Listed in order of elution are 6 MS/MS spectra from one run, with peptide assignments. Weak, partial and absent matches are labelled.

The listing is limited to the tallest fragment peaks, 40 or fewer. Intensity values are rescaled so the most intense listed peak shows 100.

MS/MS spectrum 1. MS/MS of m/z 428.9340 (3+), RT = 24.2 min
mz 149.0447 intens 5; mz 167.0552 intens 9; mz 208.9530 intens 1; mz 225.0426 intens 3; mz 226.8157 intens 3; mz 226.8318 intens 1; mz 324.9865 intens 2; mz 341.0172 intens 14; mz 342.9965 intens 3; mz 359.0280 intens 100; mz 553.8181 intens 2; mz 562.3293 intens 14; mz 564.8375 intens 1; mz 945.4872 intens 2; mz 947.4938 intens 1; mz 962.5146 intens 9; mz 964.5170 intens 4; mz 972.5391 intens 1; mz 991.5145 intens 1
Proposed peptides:
#1 [+304.2071]-K[+304.2071]AGGSTR | about even
Ion assignments: -

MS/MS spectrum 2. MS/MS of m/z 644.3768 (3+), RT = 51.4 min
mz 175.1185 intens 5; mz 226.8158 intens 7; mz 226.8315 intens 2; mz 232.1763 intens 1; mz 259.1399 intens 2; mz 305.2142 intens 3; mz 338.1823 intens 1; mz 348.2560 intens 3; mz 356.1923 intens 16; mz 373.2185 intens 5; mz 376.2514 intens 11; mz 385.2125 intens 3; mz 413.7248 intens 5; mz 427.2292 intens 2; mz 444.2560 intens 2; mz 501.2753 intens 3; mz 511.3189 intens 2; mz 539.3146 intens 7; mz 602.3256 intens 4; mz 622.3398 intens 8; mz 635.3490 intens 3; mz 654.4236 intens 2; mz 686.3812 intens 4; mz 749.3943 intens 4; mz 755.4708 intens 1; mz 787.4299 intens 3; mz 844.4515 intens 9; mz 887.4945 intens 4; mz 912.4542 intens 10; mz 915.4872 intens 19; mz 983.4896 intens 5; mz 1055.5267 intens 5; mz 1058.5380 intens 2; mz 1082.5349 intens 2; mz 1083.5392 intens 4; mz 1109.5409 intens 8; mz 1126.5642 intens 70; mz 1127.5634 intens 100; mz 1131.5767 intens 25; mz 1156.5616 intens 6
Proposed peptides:
#1 [+304.2071]-HLVTPGIQDSQK[+304.2071] | about even
Ion assignments: 305.2142: whole tag, 654.4236: b3, 755.4708: b4
Likely interfering peptide: [+304.2071]-AYFTGAPTR [z=2] - 175.1185: y1, 373.2185: y3, 444.2560: y4, 501.2753: y5, 539.3146: b2, 602.3256: y6, 686.3812: b3, 749.3943: y7, 787.4299: b4, 844.4515: b5, 912.4542: y8, 915.4872: b6

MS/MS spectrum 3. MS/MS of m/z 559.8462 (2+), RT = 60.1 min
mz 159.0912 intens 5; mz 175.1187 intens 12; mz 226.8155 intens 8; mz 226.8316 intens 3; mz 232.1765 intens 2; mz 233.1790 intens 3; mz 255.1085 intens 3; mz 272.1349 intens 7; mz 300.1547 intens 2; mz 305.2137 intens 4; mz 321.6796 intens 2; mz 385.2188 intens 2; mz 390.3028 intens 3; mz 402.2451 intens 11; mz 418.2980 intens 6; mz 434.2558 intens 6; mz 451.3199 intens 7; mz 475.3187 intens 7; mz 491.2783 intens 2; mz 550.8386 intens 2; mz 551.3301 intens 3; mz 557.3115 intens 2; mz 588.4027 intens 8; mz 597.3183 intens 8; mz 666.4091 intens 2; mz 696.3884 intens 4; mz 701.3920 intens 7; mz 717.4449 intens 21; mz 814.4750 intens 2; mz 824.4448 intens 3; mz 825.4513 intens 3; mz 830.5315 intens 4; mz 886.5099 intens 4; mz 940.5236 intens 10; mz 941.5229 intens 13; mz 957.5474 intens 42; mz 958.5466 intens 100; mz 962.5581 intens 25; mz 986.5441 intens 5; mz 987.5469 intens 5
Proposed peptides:
#1 [+304.2071]-LGIEINR | almost certain
Mods: a TMTpro tag on the N-terminus
Theoretical neutral mass: 1117.6780 Da
Precursor mass error: -0.1 ppm
Ion assignments: 175.1187: y1, 272.1349: y2-17, 300.1547: int GIE, 305.2137: whole tag, 385.2188: y3-17, 390.3028: a1, 402.2451: y3, 418.2980: b1, 475.3187: b2, 550.8386: p-18^2, 551.3301: p-17^2, 588.4027: b3, 701.3920: y6, 717.4449: b4, 830.5315: b5

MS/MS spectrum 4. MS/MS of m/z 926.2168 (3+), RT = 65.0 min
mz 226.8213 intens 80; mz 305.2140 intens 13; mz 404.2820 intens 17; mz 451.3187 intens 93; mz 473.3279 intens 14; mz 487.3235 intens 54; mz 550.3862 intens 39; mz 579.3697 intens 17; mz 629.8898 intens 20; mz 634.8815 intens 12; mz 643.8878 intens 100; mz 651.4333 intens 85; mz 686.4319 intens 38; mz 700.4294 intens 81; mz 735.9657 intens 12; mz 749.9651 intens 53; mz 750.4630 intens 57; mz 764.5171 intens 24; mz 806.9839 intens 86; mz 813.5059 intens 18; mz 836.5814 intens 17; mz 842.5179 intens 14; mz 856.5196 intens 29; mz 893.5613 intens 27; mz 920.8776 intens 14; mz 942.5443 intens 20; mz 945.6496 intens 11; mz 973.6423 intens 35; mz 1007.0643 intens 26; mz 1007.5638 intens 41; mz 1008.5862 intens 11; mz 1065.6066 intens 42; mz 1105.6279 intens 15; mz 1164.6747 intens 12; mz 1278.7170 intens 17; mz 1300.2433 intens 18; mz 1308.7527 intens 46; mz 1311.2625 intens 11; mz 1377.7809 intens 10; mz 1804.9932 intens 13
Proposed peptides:
#1 [+304.2071]-VK[+304.2071]HPSEIVNVGDEITVK[+304.2071] | almost certain
Mods: a TMTpro tag on the N-terminus, a TMTpro tag on K2 and a TMTpro tag on K17
Theoretical neutral mass: 2775.6316 Da
Precursor mass error: -1.1 ppm
Ion assignments: 305.2140: whole tag, 404.2820: b1, 451.3187: y1, 487.3235: b3^2, 550.3862: y2, 579.3697: b5^2, 634.8815: b6-18^2, 643.8878: b6^2, 651.4333: y3, 700.4294: b7^2, 749.9651: b8^2, 750.4630: b8^2 isotope, 764.5171: y4, 806.9839: b9^2, 836.5814: b2, 856.5196: b10^2, 893.5613: y5, 942.5443: b12^2, 945.6496: a3, 973.6423: b3, 1007.0643: b13^2, 1007.5638: b13^2 isotope, 1008.5862: y6, 1065.6066: y7, 1164.6747: y8, 1278.7170: y9, 1377.7809: y10

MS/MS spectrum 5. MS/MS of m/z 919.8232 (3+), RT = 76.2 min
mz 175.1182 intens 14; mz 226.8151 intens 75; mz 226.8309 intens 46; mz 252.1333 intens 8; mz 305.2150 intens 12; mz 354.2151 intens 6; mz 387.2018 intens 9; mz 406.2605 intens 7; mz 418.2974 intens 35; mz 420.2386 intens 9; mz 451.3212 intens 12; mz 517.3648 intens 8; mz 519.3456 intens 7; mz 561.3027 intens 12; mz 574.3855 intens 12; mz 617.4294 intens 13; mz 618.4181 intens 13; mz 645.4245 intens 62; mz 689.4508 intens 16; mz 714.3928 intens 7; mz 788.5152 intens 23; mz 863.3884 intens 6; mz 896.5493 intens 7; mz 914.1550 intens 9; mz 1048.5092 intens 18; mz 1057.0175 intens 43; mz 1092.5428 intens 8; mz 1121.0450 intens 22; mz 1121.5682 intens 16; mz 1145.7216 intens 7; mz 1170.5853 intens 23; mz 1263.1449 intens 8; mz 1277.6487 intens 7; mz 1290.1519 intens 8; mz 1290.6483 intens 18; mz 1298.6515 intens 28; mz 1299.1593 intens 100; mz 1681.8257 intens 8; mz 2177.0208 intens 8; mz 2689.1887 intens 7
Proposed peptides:
#1 [+304.2071]-LVGAPPGYVGYEEGGYLTEAVRR | highly likely
Mods: a TMTpro tag on the N-terminus
Theoretical neutral mass: 2756.4458 Da
Precursor mass error: +0.7 ppm
Ion assignments: 175.1182: y1, 252.1333: int PPG, 305.2150: whole tag, 418.2974: b1, 517.3648: b2, 561.3027: y10^2, 574.3855: b3, 617.4294: a4, 645.4245: b4, 714.3928: y6-17, 896.5493: b7, 1048.5092: y19-17^2, 1057.0175: y19^2, 1092.5428: y20^2, 1121.0450: y21^2, 1170.5853: y22^2, 1681.8257: y15-17

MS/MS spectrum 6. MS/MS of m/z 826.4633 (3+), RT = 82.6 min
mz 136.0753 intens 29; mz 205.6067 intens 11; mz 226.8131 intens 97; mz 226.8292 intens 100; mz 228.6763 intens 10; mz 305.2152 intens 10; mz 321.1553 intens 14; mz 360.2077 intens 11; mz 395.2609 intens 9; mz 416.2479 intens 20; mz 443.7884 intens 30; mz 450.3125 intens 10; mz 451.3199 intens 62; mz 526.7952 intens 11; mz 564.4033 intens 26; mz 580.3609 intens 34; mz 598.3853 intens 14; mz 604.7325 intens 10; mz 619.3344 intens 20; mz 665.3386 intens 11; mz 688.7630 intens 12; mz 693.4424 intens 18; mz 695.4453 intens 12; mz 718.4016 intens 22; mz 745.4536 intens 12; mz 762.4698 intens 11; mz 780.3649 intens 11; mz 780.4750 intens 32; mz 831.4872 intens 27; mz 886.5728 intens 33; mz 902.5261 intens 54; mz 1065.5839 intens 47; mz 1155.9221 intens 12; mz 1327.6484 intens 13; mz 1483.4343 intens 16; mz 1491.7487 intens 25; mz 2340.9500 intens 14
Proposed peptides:
#1 [+304.2071]-GEQVLAYPGTTLYSLEK[+304.2071] | almost certain
Mods: a TMTpro tag on the N-terminus and a TMTpro tag on K17
Theoretical neutral mass: 2476.3710 Da
Precursor mass error: -1.2 ppm
Ion assignments: 136.0753: immonium Y, 305.2152: whole tag, 451.3199: y1, 580.3609: y2, 619.3344: b3, 693.4424: y3, 718.4016: b4, 762.4698: y4-18, 780.4750: y4, 831.4872: b5, 902.5261: b6, 1065.5839: b7

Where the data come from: The peptides result from digestion with trypsin. Recorded on Orbitrap Fusion Lumos.